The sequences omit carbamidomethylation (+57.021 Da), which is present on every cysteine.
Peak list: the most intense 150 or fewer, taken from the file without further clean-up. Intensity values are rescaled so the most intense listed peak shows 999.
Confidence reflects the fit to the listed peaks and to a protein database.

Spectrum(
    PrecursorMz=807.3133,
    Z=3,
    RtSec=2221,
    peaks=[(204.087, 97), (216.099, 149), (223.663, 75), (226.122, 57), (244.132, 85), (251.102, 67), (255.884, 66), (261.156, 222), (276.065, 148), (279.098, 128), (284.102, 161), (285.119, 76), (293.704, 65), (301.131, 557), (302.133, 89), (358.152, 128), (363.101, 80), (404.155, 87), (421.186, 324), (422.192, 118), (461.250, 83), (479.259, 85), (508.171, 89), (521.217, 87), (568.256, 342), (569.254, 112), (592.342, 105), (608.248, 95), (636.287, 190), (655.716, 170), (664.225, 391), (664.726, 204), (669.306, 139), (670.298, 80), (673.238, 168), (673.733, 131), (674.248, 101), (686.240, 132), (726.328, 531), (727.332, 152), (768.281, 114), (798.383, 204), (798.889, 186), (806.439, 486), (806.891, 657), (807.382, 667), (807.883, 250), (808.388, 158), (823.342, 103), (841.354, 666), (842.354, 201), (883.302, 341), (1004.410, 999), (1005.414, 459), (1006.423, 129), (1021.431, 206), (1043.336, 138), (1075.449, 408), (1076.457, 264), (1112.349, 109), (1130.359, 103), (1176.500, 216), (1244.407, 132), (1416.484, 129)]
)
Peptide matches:
* YHGYSCDCSNTAYDGTFCNK (prob. 99%)
PTMs: only the fixed ones | Calculated mass: 2418.8940 Da | Precursor error: +9.9 ppm | Explained intensity: 65% | Backbone bonds with an ion: 17 of 19 | From protein: Contactin-associated protein-like 2 (Cntnap2, Q9CPW0) | Position in protein: 984-1003 | Precursor neutral mass: 2418.918 Da
Peak labels: y2 at 261.156; y3 at 421.186; y4 at 568.256; y5 at 669.306; y6 at 726.328; y7 at 841.354; y8 at 1004.410; y9 at 1075.449; y10 at 1176.500; b2 at 301.131; b3 at 358.152; b4 at 521.217; b5 at 608.248; b6 at 768.281; b7 at 883.302; b8 at 1043.336; b9 at 1130.359; b10 at 1244.407; b11++ at 673.238; b12 at 1416.484; y2-NH3 at 244.132; y3-NH3 at 404.155; y7-H2O at 823.342; b9-H2O at 1112.349; b11-H2O++ at 664.225; internal NT at 216.099; internal YS at 251.102; internal CD at 276.065; internal YD at 279.098; b2 isotope at 302.133; y3 isotope at 422.192; y4 isotope at 569.254; b11-H2O++ isotope at 664.726; y6 isotope at 727.332; y7 isotope at 842.354; y8 isotope at 1005.414; y8 2nd isotope at 1006.423; y9 isotope at 1076.457

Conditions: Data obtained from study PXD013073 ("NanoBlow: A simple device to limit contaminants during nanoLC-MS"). Sample origin: Mus musculus. Conditions of this sample: material: brain tryptic digest; dose: 100 ng peptide injected. The protease used was trypsin. Instrument = Q Exactive; fragmentation = HCD.